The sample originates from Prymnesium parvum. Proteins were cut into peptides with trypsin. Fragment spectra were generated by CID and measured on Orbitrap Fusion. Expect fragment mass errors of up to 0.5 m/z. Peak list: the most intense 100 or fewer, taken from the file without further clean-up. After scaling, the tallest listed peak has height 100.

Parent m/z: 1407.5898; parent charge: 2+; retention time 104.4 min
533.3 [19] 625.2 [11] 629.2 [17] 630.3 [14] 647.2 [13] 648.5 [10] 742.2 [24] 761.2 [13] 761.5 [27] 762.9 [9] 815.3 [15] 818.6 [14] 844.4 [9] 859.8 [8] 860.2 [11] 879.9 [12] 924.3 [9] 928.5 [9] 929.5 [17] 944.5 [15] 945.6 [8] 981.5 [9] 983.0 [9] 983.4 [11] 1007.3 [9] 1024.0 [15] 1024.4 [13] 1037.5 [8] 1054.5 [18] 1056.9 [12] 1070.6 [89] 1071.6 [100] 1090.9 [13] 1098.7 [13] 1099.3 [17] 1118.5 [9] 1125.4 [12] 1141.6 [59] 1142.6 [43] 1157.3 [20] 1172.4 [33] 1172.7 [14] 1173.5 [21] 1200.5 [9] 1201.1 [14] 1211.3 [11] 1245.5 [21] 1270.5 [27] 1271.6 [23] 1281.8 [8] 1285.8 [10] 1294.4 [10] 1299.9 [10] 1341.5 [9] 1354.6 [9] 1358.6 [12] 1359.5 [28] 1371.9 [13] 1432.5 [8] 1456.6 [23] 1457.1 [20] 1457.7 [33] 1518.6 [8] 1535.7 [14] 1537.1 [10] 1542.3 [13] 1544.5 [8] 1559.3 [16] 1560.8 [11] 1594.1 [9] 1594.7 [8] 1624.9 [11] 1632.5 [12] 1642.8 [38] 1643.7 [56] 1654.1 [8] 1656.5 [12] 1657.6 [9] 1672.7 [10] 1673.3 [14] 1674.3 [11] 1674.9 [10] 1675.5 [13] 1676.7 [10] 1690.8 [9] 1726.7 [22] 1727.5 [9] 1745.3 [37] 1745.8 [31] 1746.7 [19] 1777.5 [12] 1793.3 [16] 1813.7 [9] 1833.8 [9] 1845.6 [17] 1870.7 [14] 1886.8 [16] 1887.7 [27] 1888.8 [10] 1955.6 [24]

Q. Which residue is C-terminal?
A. Lysine [K].

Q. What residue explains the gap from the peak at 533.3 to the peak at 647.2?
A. The separation is 113.9, consistent with asparagine (N) at residue mass 114.0.

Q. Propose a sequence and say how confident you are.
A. IPDDWDADEDGEWEAPLVNNPEC(+57.02)K [near certain]

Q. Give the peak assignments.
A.
- 1070.6: y9
- 1141.6: y10
- 1142.6: y10 13C
- 1642.8: y14
- 1172.4: b10
- 1270.5: y11
- 761.5: y6
- 742.2: b6
- 1271.6: y11 13C
- 1456.6: y12
- 1726.7: b15-18
- 533.3: y4
- 1886.8: y16
- 647.2: y5
- 1358.6: b12
- 860.2: y7
- 928.5: b8
- 1727.5: b15-18 13C
- 1544.5: b13

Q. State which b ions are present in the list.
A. b6, b8, b10, b12 and b13.

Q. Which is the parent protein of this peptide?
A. Calnexin (AB1Y20_007633, A0AB34IVY3), residues 306 to 329.

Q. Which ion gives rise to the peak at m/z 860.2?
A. mz=860.2; ion=y7; description=the last 7 residues (VNNPECK), charge 1+

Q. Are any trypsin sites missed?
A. Zero missed sites.